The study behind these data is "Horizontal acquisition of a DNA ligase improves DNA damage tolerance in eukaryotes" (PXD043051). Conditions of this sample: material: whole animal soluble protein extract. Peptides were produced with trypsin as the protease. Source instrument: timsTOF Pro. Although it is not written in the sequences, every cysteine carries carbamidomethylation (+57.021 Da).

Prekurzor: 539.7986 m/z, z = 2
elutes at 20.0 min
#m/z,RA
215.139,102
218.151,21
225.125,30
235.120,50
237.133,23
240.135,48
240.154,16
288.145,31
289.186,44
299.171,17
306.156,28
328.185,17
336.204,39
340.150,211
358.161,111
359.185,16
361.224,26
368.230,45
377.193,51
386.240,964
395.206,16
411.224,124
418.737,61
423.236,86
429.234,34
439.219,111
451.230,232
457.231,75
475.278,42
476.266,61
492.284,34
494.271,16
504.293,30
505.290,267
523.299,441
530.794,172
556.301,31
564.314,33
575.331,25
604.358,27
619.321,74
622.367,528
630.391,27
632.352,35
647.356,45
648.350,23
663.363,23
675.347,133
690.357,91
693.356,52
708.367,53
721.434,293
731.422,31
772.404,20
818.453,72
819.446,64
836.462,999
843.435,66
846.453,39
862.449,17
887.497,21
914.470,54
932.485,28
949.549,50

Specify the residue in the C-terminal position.
The residue is lysine (K).

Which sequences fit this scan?
EIDVVHPAAK (prob. 99%)

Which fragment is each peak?
215.139 -> a2, 218.151 -> y2, 225.125 -> b2-H2O, 235.120 -> int. HP, 237.133 -> int. VH, 240.135 -> int. PAA, 289.186 -> y3, 306.156 -> int. HPA, 328.185 -> int. IDV, 336.204 -> int. VVH, 340.150 -> b3-H2O, 358.161 -> b3, 361.224 -> y7^2+, 368.230 -> y4-H2O, 377.193 -> int. HPAA, 386.240 -> y4, 418.737 -> y8^2+, 429.234 -> a4, 439.219 -> b4-H2O, 451.230 -> int. DVVH, 457.231 -> b4, 475.278 -> y9^2+, 523.299 -> y5, 530.794 -> precursor-H2O^2+, 556.301 -> b5, 622.367 -> y6, 675.347 -> b6-H2O, 693.356 -> b6, 721.434 -> y7, 772.404 -> b7-H2O, 818.453 -> y8-H2O, 819.446 -> y8-NH3, 836.462 -> y8, 843.435 -> b8-H2O, 914.470 -> b9-H2O, 932.485 -> b9, 949.549 -> y9

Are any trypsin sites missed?
None present.

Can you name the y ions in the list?
y2, y3, y4, y5, y6, y7, y8 and y9.

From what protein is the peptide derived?
T-complex protein 1 subunit theta (XAT740_LOCUS13466, A0A814H5G8, Adineta ricciae), residues 75 to 84 (not unique: other genes encoding it, 6).

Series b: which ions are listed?
b3, b4, b5, b6 and b9.